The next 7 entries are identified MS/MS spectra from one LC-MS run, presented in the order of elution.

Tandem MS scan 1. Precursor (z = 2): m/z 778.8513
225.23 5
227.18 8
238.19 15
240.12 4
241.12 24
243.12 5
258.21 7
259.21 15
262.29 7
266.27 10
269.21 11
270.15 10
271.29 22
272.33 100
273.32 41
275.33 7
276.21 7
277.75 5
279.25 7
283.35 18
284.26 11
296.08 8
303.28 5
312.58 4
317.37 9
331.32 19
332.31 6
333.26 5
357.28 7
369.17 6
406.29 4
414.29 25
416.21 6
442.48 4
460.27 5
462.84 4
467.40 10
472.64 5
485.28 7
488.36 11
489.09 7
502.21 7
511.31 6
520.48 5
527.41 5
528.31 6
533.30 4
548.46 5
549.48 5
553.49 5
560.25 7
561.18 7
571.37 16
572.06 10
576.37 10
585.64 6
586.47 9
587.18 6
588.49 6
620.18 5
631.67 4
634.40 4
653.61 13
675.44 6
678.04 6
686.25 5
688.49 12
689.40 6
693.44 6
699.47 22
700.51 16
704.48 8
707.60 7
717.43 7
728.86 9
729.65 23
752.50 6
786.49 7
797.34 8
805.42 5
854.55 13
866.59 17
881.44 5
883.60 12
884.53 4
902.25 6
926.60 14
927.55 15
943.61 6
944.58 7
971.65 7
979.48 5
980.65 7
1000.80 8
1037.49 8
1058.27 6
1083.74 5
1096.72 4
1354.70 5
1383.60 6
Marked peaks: 331.32 y2 +RR; 460.27 y3 +E; 588.49 y4 +Q; 717.43 y5 +E; 943.61 y7 +PE; 243.12 b2 +[+42.0106]-AE; 357.28 b4 +GG; 414.29 b5 +G; 485.28 b6 +A; 571.37 y4-NH3; 699.47 y5-H2O; 225.23 b2-H2O; 272.33 a3
ID: [+42.0106]-AEGGGAEPEEQERR
Estimated confidence: secure
Monoisotopic mass: 1555.6863 Da | Precursor error: +1.1 ppm | Cleavages seen: 9 of 13

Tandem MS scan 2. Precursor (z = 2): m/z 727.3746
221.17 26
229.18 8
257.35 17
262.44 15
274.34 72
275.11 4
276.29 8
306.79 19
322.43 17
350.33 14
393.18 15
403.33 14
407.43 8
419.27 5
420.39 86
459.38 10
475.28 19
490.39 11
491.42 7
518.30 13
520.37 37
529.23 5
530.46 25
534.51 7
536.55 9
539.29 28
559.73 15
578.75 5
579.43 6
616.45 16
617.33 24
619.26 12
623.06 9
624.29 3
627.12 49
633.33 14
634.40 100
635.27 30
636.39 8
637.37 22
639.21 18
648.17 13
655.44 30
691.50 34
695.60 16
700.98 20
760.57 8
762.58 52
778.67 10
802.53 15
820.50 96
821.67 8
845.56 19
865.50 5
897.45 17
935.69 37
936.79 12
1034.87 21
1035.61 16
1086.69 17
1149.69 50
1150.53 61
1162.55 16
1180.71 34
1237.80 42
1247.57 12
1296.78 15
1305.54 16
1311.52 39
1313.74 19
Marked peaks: 274.34 y2 +VR; 403.33 y3 +E; 490.39 y4 +S; 820.50 y8; 935.69 y9 +D; 420.39 b1 +[+304.2054]-D; 634.40 b3 +VD; 691.50 b4 +G; 778.67 b5 +S; 1180.71 b9; 257.35 y2-NH3; 802.53 y8-H2O; 616.45 b3-H2O; 760.57 b5-H2O; 635.27 b3 isotope; 821.67 y8 isotope; 936.79 y9 isotope
ID: [+304.2054]-DVDGSVSSEVR
Estimated confidence: secure
Monoisotopic mass: 1452.7363 Da | Precursor error: -1.1 ppm | Cleavages seen: 8 of 10

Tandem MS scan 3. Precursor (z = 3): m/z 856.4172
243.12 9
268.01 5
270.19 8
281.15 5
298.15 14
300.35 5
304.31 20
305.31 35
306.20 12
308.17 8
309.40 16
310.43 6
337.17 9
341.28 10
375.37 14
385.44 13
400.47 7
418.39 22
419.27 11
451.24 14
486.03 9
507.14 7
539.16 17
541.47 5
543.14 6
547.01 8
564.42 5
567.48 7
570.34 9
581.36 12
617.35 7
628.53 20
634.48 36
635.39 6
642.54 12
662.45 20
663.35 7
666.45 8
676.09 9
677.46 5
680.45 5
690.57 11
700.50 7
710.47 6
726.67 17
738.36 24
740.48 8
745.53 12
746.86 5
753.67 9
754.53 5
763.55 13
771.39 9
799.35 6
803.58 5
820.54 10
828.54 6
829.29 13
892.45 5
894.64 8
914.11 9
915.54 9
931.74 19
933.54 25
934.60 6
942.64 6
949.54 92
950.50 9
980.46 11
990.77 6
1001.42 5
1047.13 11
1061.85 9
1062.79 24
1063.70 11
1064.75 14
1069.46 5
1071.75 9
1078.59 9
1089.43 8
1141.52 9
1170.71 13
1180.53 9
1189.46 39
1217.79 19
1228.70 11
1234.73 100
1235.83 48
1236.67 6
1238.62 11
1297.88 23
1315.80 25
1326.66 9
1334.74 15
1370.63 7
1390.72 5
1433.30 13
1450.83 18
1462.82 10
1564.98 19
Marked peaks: 375.37 y3 +TVR; 634.48 y6 +GTT; 763.55 y7 +E; 892.45 y8 +E; 949.54 y9 +G; 1078.59 y10 +E; 753.67 y15 2+; 418.39 b1 +[+304.2054]-L; 933.54 b6; 1062.79 b7 +E; 1234.73 b9 +GD; 581.36 y11-H2O 2+; 828.54 b5-H2O; 915.54 b6-H2O; 1217.79 b9-NH3; 745.53 b4 or b12 2+; 635.39 y6 isotope; 934.60 b6 isotope; 950.50 y9 isotope; 1063.70 b7 isotope; 1235.83 b9 isotope
ID: [+304.2054]-LQAQTSEGDPGTEGEEGTTTVR
Estimated confidence: secure
Monoisotopic mass: 2566.2301 Da | Precursor error: -0.1 ppm | Cleavages seen: 10 of 21

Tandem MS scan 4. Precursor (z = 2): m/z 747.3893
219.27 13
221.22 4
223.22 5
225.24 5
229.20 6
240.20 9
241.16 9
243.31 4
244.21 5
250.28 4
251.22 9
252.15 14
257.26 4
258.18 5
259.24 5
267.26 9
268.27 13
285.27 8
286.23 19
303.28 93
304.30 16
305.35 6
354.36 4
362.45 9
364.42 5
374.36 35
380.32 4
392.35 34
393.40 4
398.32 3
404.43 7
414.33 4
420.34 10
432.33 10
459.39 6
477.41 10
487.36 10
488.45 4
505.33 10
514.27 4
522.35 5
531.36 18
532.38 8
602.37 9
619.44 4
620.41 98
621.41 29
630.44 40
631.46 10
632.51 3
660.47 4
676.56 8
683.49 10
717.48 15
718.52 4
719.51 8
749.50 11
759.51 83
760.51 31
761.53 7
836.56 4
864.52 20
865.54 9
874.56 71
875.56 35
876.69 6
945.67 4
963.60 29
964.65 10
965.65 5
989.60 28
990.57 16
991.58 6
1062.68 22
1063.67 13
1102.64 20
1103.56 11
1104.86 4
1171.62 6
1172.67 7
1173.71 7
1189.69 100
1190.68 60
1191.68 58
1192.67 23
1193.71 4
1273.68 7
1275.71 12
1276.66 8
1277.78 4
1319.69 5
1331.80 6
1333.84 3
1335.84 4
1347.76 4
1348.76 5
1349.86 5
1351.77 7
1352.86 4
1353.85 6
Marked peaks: 303.28 y2 +QR; 432.33 y3 +E; 531.36 y4 +V; 630.44 y5 +V; 759.51 y6 +E; 380.32 y6 2+; 874.56 y7 +D; 989.60 y8 +D; 1102.64 y9 +I; 392.35 b1 +[+304.2054]-S; 505.33 b2 +I; 620.41 b3 +D; 864.52 b5 +DE; 963.60 b6 +V; 1062.68 b7 +V; 1319.69 b9 +EQ; 285.27 y2-H2O; 286.23 y2-NH3; 414.33 y3-H2O; 514.27 y4-NH3; 487.36 b2-H2O; 602.37 b3-H2O; 717.48 b4-H2O; 945.67 b6-H2O; 364.42 a1; 477.41 a2; 836.56 a5; 393.40 b1 isotope; 488.45 b2-H2O isotope; 532.38 y4 isotope; 621.41 b3 isotope; 631.46 y5 isotope; 718.52 b4-H2O isotope; 760.51 y6 isotope; 865.54 b5 isotope; 875.56 y7 isotope; 964.65 b6 isotope; 990.57 y8 isotope; 1063.67 b7 isotope; 1103.56 y9 isotope
ID: [+304.2054]-SIDDEVVEQR
Estimated confidence: secure
Monoisotopic mass: 1492.7676 Da | Precursor error: -2.4 ppm | Cleavages seen: 9 of 9

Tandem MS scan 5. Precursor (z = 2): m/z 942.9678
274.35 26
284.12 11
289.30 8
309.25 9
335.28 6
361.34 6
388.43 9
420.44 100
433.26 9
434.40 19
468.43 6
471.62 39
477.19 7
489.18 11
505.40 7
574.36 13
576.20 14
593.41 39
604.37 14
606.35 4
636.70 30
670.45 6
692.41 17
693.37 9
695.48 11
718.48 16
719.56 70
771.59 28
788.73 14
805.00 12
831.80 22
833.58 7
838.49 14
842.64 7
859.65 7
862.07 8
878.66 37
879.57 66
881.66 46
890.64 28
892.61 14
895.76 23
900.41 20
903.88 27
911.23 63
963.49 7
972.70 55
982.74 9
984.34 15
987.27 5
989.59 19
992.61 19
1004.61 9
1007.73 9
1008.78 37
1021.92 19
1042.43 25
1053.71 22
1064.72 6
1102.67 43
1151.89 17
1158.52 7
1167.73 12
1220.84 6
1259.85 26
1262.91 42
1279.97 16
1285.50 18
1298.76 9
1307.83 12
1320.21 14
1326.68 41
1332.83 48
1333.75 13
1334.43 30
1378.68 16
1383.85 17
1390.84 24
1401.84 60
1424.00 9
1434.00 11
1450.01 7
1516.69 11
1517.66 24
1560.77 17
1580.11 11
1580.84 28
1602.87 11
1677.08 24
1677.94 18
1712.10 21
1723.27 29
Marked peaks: 274.35 y2 +VR; 489.18 y4 +NT; 604.37 y5 +D; 838.49 y7 +SM[+15.9949]; 895.76 y8 +G; 982.74 y9 +S; 1053.71 y10 +A; 1279.97 y12 +IL; 420.44 b1 +[+304.2054]-D; 477.19 b2 +G; 606.35 b3 +E; 719.56 b4 +I; 903.88 b6 +LA; 1390.84 y13-H2O; 972.70 b7-H2O; 1378.68 b11-H2O
ID: [+304.2054]-DGEILASGSM[+15.9949]DNTVR
Estimated confidence: secure
Monoisotopic mass: 1883.9202 Da | Precursor error: +0.5 ppm | Cleavages seen: 11 of 14

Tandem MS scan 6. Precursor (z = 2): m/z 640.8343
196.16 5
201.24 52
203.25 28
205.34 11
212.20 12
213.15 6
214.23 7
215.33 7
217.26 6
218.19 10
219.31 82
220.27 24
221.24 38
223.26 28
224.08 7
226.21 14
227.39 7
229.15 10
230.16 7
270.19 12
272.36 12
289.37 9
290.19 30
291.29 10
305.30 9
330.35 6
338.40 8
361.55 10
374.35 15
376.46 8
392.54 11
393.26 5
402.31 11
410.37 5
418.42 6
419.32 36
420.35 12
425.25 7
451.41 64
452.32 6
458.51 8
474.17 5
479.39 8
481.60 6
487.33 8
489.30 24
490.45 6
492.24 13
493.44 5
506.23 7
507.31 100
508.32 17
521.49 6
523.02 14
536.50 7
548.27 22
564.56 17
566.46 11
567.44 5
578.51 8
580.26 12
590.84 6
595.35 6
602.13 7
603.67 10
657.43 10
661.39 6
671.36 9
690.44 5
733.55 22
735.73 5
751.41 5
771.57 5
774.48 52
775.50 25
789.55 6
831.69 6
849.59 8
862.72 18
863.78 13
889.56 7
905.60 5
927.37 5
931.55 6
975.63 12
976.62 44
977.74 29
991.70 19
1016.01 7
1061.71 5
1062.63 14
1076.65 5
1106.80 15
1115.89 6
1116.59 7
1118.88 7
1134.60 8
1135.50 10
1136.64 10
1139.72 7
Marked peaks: 290.19 y2 +DR; 419.32 y3 +E; 548.27 y4 +E; 661.39 y5 +L; 774.48 y6 +L; 889.56 y7 +D; 392.54 b1 +[+304.2054]-S; 507.31 b2 +D; 733.55 b4 +LL; 862.72 b5 +E; 991.70 b6 +E; 1106.80 b7 +D; 402.31 y3-NH3; 489.30 b2-H2O; 479.39 a2; 420.35 y3 isotope; 490.45 b2-H2O isotope; 508.32 b2 isotope; 775.50 y6 isotope; 863.78 b5 isotope
ID: [+304.2054]-SDLLEEDR
Estimated confidence: secure
Monoisotopic mass: 1279.6563 Da | Precursor error: -1.7 ppm | Cleavages seen: 7 of 7

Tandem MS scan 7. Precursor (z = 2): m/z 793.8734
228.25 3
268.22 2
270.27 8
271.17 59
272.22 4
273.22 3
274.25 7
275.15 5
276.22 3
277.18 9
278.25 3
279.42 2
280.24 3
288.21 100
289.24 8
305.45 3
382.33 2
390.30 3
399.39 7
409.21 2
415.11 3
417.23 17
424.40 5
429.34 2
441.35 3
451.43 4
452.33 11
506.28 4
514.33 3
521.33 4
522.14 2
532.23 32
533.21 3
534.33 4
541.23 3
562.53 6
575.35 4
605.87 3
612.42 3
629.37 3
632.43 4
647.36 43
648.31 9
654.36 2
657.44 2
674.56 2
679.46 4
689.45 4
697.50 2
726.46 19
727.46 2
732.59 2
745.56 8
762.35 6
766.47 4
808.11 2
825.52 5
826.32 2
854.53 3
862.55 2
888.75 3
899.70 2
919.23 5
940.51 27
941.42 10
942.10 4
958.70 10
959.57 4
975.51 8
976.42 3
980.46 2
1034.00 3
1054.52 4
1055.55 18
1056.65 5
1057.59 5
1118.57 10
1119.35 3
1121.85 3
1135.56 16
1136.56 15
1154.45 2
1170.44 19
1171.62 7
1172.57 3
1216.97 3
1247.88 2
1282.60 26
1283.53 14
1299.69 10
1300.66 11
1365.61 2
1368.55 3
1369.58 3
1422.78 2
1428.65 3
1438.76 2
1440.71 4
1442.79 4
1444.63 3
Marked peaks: 288.21 y2 +LR; 417.23 y3 +E; 532.23 y4 +D; 647.36 y5 +D; 762.35 y6 +D; 975.51 y8 +NV; 1135.56 y9 +C[+57.0215]; 452.33 b1 +[+304.2054]-F; 612.42 b2 +C[+57.0215]; 726.46 b3 +N; 825.52 b4 +V; 940.51 b5 +D; 1055.55 b6 +D; 1170.44 b7 +D; 1299.69 b8 +E; 270.27 y2-H2O; 271.17 y2-NH3; 514.33 y4-H2O; 629.37 y5-H2O; 1118.57 y9-NH3; 1282.60 b8-NH3; 424.40 a1; 533.21 y4 isotope; 648.31 y5 isotope; 727.46 b3 isotope; 826.32 b4 isotope; 941.42 b5 isotope; 976.42 y8 isotope; 1056.65 b6 isotope; 1136.56 y9 isotope; 1171.62 b7 isotope; 1283.53 b8-NH3 isotope
ID: [+304.2054]-FC[+57.0215]NVDDDELR
Estimated confidence: secure
Monoisotopic mass: 1585.7349 Da | Precursor error: -1.7 ppm | Cleavages seen: 8 of 9

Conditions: Derived from Rattus rattus. Sample conditions: material: INS-1E insulinoma cells; strain: INS-1E. Enzyme used for proteolysis: trypsin. The instrument in this experiment was LTQ Orbitrap Velos; ions were fragmented by CID. Fragment tolerance: 0.5 m/z.